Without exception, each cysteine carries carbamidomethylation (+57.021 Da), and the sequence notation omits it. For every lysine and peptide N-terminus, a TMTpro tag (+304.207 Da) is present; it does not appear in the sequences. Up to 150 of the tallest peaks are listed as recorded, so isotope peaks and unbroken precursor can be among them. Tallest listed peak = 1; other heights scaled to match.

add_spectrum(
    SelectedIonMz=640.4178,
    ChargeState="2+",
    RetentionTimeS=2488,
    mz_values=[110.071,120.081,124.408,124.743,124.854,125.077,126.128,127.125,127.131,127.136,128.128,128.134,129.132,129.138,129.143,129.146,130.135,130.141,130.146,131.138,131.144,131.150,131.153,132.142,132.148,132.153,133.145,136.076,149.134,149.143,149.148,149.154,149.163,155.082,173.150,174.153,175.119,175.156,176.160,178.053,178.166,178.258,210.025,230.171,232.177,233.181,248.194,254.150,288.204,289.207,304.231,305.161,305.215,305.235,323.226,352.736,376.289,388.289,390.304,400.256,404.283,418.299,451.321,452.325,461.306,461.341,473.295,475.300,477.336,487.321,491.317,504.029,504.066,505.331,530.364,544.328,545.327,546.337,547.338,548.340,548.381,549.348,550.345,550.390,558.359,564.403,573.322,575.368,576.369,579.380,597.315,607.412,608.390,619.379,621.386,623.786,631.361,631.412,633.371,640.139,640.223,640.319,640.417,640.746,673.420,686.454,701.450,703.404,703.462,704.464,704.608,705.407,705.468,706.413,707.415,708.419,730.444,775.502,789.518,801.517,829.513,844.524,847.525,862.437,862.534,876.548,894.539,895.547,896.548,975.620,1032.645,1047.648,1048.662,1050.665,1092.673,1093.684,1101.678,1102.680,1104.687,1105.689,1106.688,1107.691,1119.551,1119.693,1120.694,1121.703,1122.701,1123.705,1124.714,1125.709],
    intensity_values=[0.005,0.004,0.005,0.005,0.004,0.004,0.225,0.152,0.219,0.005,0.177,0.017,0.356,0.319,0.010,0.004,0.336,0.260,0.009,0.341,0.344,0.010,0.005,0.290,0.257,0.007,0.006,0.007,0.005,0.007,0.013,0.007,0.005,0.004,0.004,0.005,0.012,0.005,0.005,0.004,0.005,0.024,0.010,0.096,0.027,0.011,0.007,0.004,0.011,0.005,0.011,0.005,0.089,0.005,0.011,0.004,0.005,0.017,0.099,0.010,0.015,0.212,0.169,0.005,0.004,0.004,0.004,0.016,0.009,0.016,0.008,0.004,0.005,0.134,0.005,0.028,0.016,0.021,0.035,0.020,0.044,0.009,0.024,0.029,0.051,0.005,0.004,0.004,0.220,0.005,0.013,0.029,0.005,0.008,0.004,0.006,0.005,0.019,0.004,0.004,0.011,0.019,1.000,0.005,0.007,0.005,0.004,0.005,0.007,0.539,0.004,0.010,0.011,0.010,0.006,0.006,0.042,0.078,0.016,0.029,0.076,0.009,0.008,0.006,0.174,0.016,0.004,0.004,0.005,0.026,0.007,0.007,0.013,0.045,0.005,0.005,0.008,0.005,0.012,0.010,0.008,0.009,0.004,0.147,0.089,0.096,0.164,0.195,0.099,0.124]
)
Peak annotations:
- 126.13: reporter ion
- 127.13: reporter ion
- 127.13: reporter ion
- 127.14: reporter ion
- 128.13: reporter ion
- 128.13: reporter ion
- 129.13: reporter ion
- 129.14: reporter ion
- 129.14: reporter ion
- 130.14: reporter ion
- 130.14: reporter ion
- 130.15: reporter ion
- 131.14: reporter ion
- 131.14: reporter ion
- 131.15: reporter ion
- 132.14: reporter ion
- 132.15: reporter ion
- 132.15: reporter ion
- 133.15: reporter ion
- 155.08: PG internal
- 254.15: PGV internal
- 305.22: cleaved tag
- 352.74: y4++
- 390.30: a1
- 418.30: b1
- 451.32: y1
- 452.33: y1 13C
- 477.34: a2
- 487.32: b2-H2O
- 505.33: b2
- 550.39: y2
- 558.36: b3-H2O
- 576.37: b3
- 607.41: y3
- 631.41: precursor-H2O++
- 640.42: precursor++
- 673.42: b4
- 686.45: y4-H2O
- 704.46: y4
- 705.47: y4 13C
- 730.44: b5
- 775.50: y5
- 801.52: a6
- 829.51: b6
- 844.52: y6-H2O
- 862.53: y6
Best match: ISAPGVK (almost certain, 99%)
Modifications: only the fixed ones; Elemental formula: C46[13C]14H104N10[15N]4O15; Calculated monoisotopic mass: 1278.8157 Da; Mass error: +4.2 ppm; Share of listed intensity explained: 77%; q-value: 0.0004; Protein match: AHNAK nucleoprotein (Ahnak, E9Q616); Protein's organism: Mus musculus; Precursor neutral mass: 1278.821 Da

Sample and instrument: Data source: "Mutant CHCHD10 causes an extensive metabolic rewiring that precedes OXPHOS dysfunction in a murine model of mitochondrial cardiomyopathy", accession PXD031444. The sample was taken from Mus musculus. Experimental condition: material: heart. For digestion, trypsin was used. Spectra were recorded on Orbitrap Fusion Lumos using HCD fragmentation.